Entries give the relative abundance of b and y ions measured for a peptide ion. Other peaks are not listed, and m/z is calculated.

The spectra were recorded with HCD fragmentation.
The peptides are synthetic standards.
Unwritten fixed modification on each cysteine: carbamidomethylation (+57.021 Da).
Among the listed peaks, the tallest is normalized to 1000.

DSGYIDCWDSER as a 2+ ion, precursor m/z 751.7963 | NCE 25
175.1190 = 40 (y1)
203.0663 = 50 (b2)
260.0877 = 190 (b3)
304.1616 = 30 (y2)
391.1936 = 130 (y3)
423.1510 = 440 (b4)
426.6689 = 10 (y6^2+)
506.2205 = 160 (y4)
536.2351 = 110 (b5)
540.7244 = 70 (y8^2+)
622.2560 = 60 (y9^2+)
650.7668 = 70 (y10^2+)
651.2620 = 70 (b6)
692.2998 = 130 (y5)
694.2828 = 20 (y11^2+)
811.2927 = 10 (b7)
852.3305 = 260 (y6)
967.3574 = 1000 (y7)
1080.4415 = 680 (y8)
1243.5048 = 50 (y9)
1300.5262 = 70 (y10)

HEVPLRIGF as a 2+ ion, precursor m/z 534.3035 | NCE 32
166.0863 = 70 (y1)
223.1077 = 20 (y2)
267.1088 = 830 (b2)
351.7185 = 20 (y6^2+)
366.1772 = 280 (b3)
366.7112 = 50 (b6^2+)
451.7640 = 20 (b8^2+)
492.2929 = 50 (y4)
605.3770 = 20 (y5)
702.4297 = 1000 (y6)
801.4981 = 850 (y7)
930.5407 = 530 (y8)

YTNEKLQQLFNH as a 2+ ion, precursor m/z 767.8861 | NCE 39
156.0768 = 1000 (y1)
265.1183 = 100 (b2)
270.1197 = 300 (y2)
379.1612 = 80 (b3)
417.1881 = 120 (y3)
508.2038 = 70 (b4)
530.2722 = 80 (y4)
636.2988 = 30 (b5)
658.3307 = 20 (y5)
749.3828 = 70 (b6)
877.4414 = 20 (b7)
899.4734 = 40 (y7)

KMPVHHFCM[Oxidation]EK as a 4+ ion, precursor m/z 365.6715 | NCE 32
147.1128 = 1000 (y1)
212.0990 = 67 (y3^2+)
260.1427 = 233 (b2)
276.1554 = 700 (y2)
293.1549 = 766 (b7^3+)
365.6945 = 100 (b6^2+)
400.8478 = 233 (y9^3+)
423.1908 = 633 (y3)
434.1780 = 700 (y6^2+)
439.2287 = 600 (b7^2+)
502.7075 = 833 (y7^2+)
552.2417 = 233 (y8^2+)
583.2214 = 700 (y4)
593.3228 = 333 (b5)
600.7681 = 433 (y9^2+)
666.2883 = 1000 (y10^2+)
730.2899 = 666 (y5)
867.3488 = 433 (y6)

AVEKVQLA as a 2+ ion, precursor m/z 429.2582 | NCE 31
171.1128 = 1000 (b2)
203.1390 = 410 (y2)
300.1554 = 170 (b3)
331.1976 = 170 (y3)
428.2504 = 790 (b4)
430.2660 = 90 (y4)
527.3188 = 190 (b5)
558.3610 = 370 (y5)
655.3774 = 680 (b6)
687.4036 = 520 (y6)

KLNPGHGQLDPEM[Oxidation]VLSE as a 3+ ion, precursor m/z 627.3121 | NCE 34
148.0604 = 520 (y1)
235.0925 = 990 (y2)
242.1863 = 30 (b2)
324.1848 = 10 (b6^2+)
348.1765 = 70 (y3)
352.6956 = 20 (b7^2+)
356.2292 = 130 (b3)
416.7249 = 80 (b8^2+)
473.2669 = 50 (b9^2+)
510.3035 = 30 (b5)
530.7803 = 910 (b10^2+)
579.3067 = 180 (b11^2+)
643.8280 = 1000 (b12^2+)
647.3624 = 90 (b6)
717.3457 = 820 (b13^2+)
766.8799 = 180 (b14^2+)
820.3757 = 40 (y7)
832.4424 = 60 (b8)
945.5265 = 90 (b9)
1060.5535 = 460 (b10)
1286.6488 = 30 (b12)

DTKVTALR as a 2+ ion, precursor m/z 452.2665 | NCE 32
175.1190 = 290 (y1)
217.0819 = 40 (b2)
288.2030 = 20 (y2)
344.2292 = 160 (y6^2+)
345.1768 = 30 (b3)
359.2401 = 80 (y3)
394.7531 = 120 (y7^2+)
444.2453 = 80 (b4)
460.2878 = 660 (y4)
559.3562 = 1000 (y5)
687.4512 = 220 (y6)

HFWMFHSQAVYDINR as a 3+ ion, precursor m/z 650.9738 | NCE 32
175.1190 = 180 (y1)
285.1346 = 1000 (b2)
289.1619 = 70 (y2)
402.2459 = 580 (y3)
443.6945 = 250 (b6^2+)
471.2139 = 130 (b3)
487.2105 = 210 (b7^2+)
517.2729 = 210 (y4)
551.2398 = 260 (b8^2+)
586.7584 = 340 (b9^2+)
601.7993 = 240 (y10^2+)
602.2544 = 220 (b4)
636.2925 = 70 (b10^2+)
675.3335 = 140 (y11^2+)
680.3362 = 630 (y5)
740.8537 = 100 (y12^2+)
749.3228 = 420 (b5)
775.3377 = 70 (b12^2+)
779.4046 = 450 (y6)
833.8934 = 270 (y13^2+)
850.4418 = 580 (y7)
886.3817 = 60 (b6)
907.4276 = 210 (y14^2+)
973.4138 = 20 (b7)
978.5003 = 300 (y8)
1065.5323 = 570 (y9)
1172.5094 = 10 (b9)
1202.5913 = 140 (y10)
1349.6597 = 70 (y11)
1480.7002 = 30 (y12)

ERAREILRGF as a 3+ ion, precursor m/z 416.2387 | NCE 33
166.0863 = 250 (y1)
223.1077 = 160 (y2)
257.1483 = 250 (b4^2+)
286.1510 = 120 (b2)
321.6695 = 290 (b5^2+)
357.1881 = 70 (b3)
378.2116 = 230 (b6^2+)
379.2088 = 250 (y3)
434.7536 = 170 (b7^2+)
445.7640 = 70 (y7^2+)
481.2825 = 610 (y8^2+)
492.2929 = 1000 (y4)
541.3149 = 60 (b9^2+)
605.3770 = 280 (y5)
734.4196 = 220 (y6)

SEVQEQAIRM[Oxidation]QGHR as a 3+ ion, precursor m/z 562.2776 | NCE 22
217.0819 = 500 (b2)
316.1503 = 136 (b3)
400.7008 = 91 (y6^2+)
457.2429 = 91 (y7^2+)
492.7614 = 91 (y8^2+)
556.7907 = 182 (y9^2+)
621.3120 = 409 (y10^2+)
685.3413 = 818 (y11^2+)
734.8755 = 1000 (y12^2+)

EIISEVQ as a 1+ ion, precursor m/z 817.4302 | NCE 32
147.0764 = 630 (y1)
243.1339 = 1000 (b2)
246.1448 = 630 (y2)
356.2180 = 340 (b3)
443.2500 = 170 (b4)
572.2926 = 140 (b5)

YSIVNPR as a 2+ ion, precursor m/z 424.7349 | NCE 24
175.1190 = 30 (y1)
251.1026 = 470 (b2)
272.1717 = 130 (y2)
299.6872 = 120 (y5^2+)
343.2032 = 10 (y6^2+)
364.1867 = 60 (b3)
386.2146 = 410 (y3)
463.2551 = 20 (b4)
485.2831 = 950 (y4)
598.3671 = 1000 (y5)
685.3992 = 830 (y6)